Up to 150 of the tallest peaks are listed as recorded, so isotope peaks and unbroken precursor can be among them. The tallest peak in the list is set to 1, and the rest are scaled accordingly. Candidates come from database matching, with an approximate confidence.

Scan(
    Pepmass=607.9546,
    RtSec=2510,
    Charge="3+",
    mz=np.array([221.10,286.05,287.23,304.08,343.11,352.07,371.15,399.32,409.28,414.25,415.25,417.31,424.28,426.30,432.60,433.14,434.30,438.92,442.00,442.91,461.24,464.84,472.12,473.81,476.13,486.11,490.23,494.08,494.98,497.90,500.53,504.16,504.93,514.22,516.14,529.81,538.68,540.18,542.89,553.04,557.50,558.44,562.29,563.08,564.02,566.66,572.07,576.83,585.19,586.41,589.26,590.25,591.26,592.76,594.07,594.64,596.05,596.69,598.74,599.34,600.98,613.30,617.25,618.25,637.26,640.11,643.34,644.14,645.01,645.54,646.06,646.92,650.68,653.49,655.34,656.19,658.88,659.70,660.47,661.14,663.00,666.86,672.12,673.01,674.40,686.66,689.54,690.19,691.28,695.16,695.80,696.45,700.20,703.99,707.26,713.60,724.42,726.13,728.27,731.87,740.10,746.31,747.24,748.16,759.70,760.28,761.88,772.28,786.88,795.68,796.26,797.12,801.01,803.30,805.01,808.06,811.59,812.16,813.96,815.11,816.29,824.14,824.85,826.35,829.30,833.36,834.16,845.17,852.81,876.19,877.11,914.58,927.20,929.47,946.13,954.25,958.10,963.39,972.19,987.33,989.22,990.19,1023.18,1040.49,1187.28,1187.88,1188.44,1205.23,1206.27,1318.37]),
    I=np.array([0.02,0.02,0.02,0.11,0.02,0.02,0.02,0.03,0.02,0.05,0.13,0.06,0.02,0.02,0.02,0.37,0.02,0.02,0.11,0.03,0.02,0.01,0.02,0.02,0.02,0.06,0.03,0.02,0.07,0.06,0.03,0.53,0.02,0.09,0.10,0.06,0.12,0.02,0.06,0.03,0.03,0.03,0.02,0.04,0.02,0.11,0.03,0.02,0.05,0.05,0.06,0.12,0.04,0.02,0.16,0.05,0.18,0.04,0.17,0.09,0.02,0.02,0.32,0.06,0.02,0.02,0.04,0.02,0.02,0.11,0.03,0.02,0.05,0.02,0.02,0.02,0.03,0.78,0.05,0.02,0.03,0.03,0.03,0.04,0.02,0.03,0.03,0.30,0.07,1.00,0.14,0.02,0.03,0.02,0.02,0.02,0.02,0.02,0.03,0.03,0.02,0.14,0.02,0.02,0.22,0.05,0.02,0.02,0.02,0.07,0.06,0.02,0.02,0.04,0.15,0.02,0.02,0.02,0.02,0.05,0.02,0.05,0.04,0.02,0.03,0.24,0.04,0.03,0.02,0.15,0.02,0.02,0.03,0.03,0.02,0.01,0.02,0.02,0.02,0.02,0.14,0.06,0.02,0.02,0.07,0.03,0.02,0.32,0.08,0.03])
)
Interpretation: VNEEAFDALSEIAEER
ID confidence: 99%
Chemical formula: C77H120N20O31
Error: -0.5 ppm
Explained intensity: 48%
Bond coverage: 10 of 15
Taxon: Halobacterium salinarum
Matched peaks: b13^2 = 695.16 | b12^2 = 659.70 | y4 = 504.16 | y3 = 433.14 | y5 = 617.25 | b6 = 690.19 | y7 = 833.36 | b14^2 = 759.70 | b8 = 876.19 | y14^2 = 805.01 | y6 = 746.31 | b10^2 = 538.68 | y2 = 304.08 | y10^2 = 566.66 | b6 isotope = 691.28 | y5 isotope = 618.25 | y6-H2O = 728.27 | y6 isotope = 747.24 | y2-H2O = 286.05 | b4 = 472.12 | y3 isotope = 434.30 | b8 isotope = 877.11

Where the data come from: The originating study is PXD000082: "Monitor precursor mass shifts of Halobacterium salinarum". Organisms in this study: Halobacterium salinarum and Homo sapiens. The digesting enzyme was trypsin. MS instrument: LTQ Orbitrap | fragmentation: CID. The fragment scans are low resolution (about ±0.5 m/z).